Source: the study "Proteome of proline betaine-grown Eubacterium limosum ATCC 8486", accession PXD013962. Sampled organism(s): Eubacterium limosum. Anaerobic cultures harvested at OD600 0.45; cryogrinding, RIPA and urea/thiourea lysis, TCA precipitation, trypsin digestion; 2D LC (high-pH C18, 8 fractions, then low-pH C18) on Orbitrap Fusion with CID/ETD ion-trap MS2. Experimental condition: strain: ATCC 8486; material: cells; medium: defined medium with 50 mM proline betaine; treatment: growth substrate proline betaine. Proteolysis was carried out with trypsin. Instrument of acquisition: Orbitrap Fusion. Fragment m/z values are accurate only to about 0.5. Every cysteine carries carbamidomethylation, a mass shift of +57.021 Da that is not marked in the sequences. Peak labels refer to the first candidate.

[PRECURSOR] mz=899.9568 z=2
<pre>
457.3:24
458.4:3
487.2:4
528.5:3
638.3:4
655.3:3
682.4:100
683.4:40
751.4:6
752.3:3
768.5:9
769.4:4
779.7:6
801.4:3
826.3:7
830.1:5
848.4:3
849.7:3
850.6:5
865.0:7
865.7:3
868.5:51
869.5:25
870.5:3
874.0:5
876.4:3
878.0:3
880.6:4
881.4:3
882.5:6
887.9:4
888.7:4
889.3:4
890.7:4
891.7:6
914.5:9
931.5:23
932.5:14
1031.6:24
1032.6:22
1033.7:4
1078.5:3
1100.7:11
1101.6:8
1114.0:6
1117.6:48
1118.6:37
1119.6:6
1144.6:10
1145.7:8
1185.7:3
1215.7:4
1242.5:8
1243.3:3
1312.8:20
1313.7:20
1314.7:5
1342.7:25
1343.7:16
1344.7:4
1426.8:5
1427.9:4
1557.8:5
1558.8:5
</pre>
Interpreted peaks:
- 457.3: y4
- 528.5: y5 +A
- 682.4: y7 +PG
- 868.5: y8 +W
- 1031.6: y9 +Y
- 1144.6: y10 +L
- 1215.7: y11 +A
- 1312.8: y12 +P
- 1426.8: y13 +N
- 1557.8: y14 +M
- 487.2: b4
- 655.3: b6 +PA
- 768.5: b7 +L
- 931.5: b8 +Y
- 1117.6: b9 +W
- 1342.7: b12 +PGA
- 638.3: b6-NH3
- 751.4: b7-NH3
- 914.5: b8-NH3
- 1100.7: b9-NH3
- 458.4: y4 iso1
- 683.4: y7 iso1
- 752.3: b7-NH3 iso1
- 769.4: b7 iso1
- 869.5: y8 iso1
- 932.5: b8 iso1
- 1101.6: b9-NH3 iso1
- 1118.6: b9 iso1
- 1145.7: y10 iso1
- 1313.7: y12 iso1
- 1343.7: b12 iso1
- 1427.9: y13 iso1
- 1558.8: y14 iso1
Peptide call: IQMNPALYWPGAPNAR
Reliability: 0.99
Close rivals: none found
Calculated mass: 1797.8985 Da; Precursor mass error: +0.3 ppm; Matched intensity: 79%; Bond coverage: 10 of 15; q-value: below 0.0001; Source protein: Fibronectin type III domain protein (B2M23_20125, A0AAC9QXT7); Location: 785-800; Precursor neutral mass: 1797.899 Da; Residues the ladder does not order: I1-Q2, P10-G11, P13-R16